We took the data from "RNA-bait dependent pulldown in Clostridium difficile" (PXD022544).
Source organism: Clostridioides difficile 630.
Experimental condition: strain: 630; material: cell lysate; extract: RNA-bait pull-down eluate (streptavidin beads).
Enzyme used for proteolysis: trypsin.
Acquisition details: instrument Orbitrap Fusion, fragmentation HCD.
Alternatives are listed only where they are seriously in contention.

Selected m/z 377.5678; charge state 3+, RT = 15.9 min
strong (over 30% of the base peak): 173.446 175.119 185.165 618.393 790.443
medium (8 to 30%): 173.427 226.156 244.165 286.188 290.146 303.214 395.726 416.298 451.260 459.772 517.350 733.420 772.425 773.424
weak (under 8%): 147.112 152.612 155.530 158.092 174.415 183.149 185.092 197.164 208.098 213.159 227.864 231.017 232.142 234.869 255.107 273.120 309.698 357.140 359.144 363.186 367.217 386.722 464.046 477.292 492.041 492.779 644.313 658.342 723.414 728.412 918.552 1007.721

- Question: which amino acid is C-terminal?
  R, arginine.

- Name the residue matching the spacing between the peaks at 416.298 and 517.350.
  The difference is 101.052, which corresponds to threonine (T), residue mass 101.048.

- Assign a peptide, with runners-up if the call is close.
  VIKGDTTLKR
Assignment confidence: 99%
Competing matches: none found

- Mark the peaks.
  158.092 = y1-NH3, 175.119 = y1, 185.165 = a2, 213.159 = b2, 286.188 = y2-NH3, 303.214 = y2, 309.698 = y5++, 367.217 = y6++, 386.722 = y7-H2O++, 395.726 = y7++, 416.298 = y3, 451.260 = y8-NH3++, 459.772 = y8++, 517.350 = y4, 618.393 = y5, 733.420 = y6, 772.425 = y7-H2O, 773.424 = y7-NH3, 790.443 = y7

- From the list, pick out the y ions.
  y1, y2, y3, y4, y5, y6, y7 and y8.